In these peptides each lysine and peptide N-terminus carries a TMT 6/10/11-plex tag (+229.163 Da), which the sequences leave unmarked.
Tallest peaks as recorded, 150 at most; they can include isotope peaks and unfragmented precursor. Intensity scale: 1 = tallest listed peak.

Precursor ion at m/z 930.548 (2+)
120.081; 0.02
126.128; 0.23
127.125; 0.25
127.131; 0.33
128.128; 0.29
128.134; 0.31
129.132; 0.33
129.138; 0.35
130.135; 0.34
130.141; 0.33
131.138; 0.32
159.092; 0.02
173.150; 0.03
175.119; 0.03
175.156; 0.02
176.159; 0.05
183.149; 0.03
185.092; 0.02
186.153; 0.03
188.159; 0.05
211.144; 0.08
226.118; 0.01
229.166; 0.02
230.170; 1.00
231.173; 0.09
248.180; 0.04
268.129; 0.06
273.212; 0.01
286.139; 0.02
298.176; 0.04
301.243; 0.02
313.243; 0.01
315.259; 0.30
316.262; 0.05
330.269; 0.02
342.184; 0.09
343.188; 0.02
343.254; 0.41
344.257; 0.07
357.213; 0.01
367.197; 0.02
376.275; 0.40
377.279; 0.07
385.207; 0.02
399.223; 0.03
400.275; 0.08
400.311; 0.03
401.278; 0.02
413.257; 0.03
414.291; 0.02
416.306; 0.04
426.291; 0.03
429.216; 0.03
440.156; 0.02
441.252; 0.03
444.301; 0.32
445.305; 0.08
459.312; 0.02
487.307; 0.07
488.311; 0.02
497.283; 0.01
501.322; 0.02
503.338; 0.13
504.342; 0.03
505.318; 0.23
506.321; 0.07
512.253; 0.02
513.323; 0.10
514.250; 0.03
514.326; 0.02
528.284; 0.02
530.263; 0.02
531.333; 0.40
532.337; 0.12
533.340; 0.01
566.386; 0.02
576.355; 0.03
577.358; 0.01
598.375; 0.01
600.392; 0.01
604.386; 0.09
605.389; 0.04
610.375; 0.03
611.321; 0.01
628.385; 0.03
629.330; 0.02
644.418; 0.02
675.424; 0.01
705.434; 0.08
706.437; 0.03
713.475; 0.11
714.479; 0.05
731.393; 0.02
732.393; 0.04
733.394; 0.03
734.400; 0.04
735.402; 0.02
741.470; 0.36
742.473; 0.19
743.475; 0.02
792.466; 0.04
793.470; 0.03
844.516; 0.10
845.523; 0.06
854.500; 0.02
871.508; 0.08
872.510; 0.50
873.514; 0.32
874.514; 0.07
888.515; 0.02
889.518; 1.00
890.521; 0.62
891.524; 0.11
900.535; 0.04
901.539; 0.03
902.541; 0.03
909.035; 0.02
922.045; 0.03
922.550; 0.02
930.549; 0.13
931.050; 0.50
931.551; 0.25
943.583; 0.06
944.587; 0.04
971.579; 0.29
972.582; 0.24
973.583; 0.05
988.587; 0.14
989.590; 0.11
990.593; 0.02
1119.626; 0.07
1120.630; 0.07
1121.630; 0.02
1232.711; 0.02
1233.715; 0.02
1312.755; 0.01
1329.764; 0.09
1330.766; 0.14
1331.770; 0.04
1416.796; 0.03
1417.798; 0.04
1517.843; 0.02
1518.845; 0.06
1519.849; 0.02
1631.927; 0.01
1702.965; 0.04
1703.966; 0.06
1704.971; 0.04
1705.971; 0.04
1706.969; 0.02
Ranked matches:
#1 ITSPLMVPSTVEK | 0.99
Mods: only the fixed ones; Formula: C78[13C]8H148N16[15N]2O24S; Matched intensity: 85%; Bonds covered: 12 of 12; Organism: Drosophila melanogaster; Measured neutral mass: 1859.081 Da; Order taken from the database: none
Peak assignments: 126.128 = reporter, 127.125 = reporter, 127.131 = reporter, 128.128 = reporter, 128.134 = reporter, 129.132 = reporter, 129.138 = reporter, 130.135 = reporter, 130.141 = reporter, 131.138 = reporter, 183.149 = int. PL-CO, 185.092 = int. SP, 211.144 = int. PL, 230.170 = intact tag, 231.173 = intact tag isotope, 268.129 = int. TSP-H2O, 286.139 = int. TSP, 298.176 = int. SPL, 315.259 = a1, 316.262 = a1 isotope, 342.184 = int. PLM, 343.188 = int. PLM isotope, 343.254 = b1, 344.257 = b1 isotope, 376.275 = y1, 377.279 = y1 isotope, 385.207 = int. VPST, 399.223 = int. TSPL, 416.306 = a2, 426.291 = b2-H2O, 429.216 = int. SPLM, 441.252 = int. PLMV, 444.301 = b2, 445.305 = b2 isotope, 487.307 = y2-H2O, 488.311 = y2-H2O isotope, 503.338 = a3, 504.342 = a3 isotope, 505.318 = y2, 506.321 = y2 isotope, 513.323 = b3-H2O, 514.250 = int. PSTVE, 514.326 = b3-H2O isotope, 531.333 = b3, 532.337 = b3 isotope, 533.340 = b3 2nd isotope, 600.392 = a4, 604.386 = y3, 605.389 = y3 isotope, 610.375 = b4-H2O, 628.385 = b4, 705.434 = y4, 706.437 = y4 isotope, 713.475 = a5, 714.479 = a5 isotope, 741.470 = b5, 742.473 = b5 isotope, 743.475 = b5 2nd isotope, 792.466 = y5, 793.470 = y5 isotope, 844.516 = a6, 845.523 = a6 isotope, 854.500 = b6-H2O, 871.508 = y6-H2O, 872.510 = b6, 873.514 = b6 isotope, 874.514 = b6 2nd isotope, 889.518 = y6, 890.521 = y6 isotope, 891.524 = y6 2nd isotope, 930.549 = precursor++, 943.583 = a7, 944.587 = a7 isotope, 971.579 = b7, 972.582 = b7 isotope, 973.583 = b7 2nd isotope, 988.587 = y7, 989.590 = y7 isotope, 990.593 = y7 2nd isotope, 1119.626 = y8, 1120.630 = y8 isotope, 1121.630 = y8 2nd isotope, 1232.711 = y9, 1233.715 = y9 isotope, 1329.764 = y10, 1330.766 = y10 isotope, 1331.770 = y10 2nd isotope, 1416.796 = y11, 1417.798 = y11 isotope, 1517.843 = y12

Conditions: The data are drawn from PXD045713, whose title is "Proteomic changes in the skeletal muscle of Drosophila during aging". Taxon: Drosophila melanogaster. The sample: run type: fraction series; strain: w1118; material: thorax (skeletal muscle), male; mixed conditions: age 1 week and 8 weeks; fraction: 6. For digestion, trypsin was used. Instrument used: Orbitrap Fusion. Fragmentation used: HCD.